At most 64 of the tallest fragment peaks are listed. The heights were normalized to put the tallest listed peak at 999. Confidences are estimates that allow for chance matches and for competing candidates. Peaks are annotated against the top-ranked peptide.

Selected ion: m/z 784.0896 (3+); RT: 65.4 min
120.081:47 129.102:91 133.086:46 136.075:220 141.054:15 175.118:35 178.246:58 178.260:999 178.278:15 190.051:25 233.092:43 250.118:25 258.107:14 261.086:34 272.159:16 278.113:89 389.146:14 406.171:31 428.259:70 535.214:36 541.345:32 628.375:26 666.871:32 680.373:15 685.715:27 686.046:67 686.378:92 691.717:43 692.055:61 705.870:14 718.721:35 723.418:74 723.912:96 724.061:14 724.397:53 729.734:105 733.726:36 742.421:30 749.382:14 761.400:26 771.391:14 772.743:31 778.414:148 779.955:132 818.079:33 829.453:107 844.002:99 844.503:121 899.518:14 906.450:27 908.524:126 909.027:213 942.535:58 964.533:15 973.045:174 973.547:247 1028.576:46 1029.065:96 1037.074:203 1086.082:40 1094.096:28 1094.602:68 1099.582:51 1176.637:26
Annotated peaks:
175.118: y_1 +R
428.259: y_4 +GPV
541.345: y_5 +I
628.375: y_6 +S
742.421: y_7 +N
829.453: y_8 +S
942.535: y_9 +L
1176.637: y_11 +YA
666.871: y_12 2+ +R
723.418: y_13 2+ +L
779.955: y_14 2+ +I
844.002: y_15 2+ +K
908.524: y_16 2+ +E
973.045: y_17 2+ +E
1037.074: y_18 2+ +Q
691.717: y_18 3+
1094.096: y_19 2+ +N
729.734: y_19 3+
278.113: b_2 +YN
406.171: b_3 +Q
535.214: b_4 +E
761.400: b_12 2+
899.518: y_16-H2O 2+
964.533: y_17-NH3 2+
261.086: b_2-NH3
389.146: b_3-NH3
250.118: a_2
778.414: precursor-NH3 3+
258.107: int QE
272.159: int ALS
136.075: immonium Y
692.055: y_18 3+ isotope
844.503: y_15 2+ isotope
909.027: y_16 2+ isotope
973.547: y_17 2+ isotope
1094.602: y_19 2+ isotope
Leading candidate: YNQEEKILRYALSNSIGPVR
Conf.: 0.99
Modifications: none; Precursor error: +1.2 ppm; Matched intensity: 57%; Bonds covered: 16 of 19; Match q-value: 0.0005; From protein: Nidogen-1 (NID1, P14543); Location: 642-661; Organism: Homo sapiens

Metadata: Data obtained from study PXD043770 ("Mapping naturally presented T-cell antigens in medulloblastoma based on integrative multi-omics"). The material is from Homo sapiens. Experimental condition: material: brain tumor tissue; clinical group: medulloblastoma; extract: HLA class II immunoprecipitation (Tü39 and L243). These peptides were analyzed without prior protease digestion. Recorded with HCD fragmentation (instrument: Orbitrap Fusion Lumos).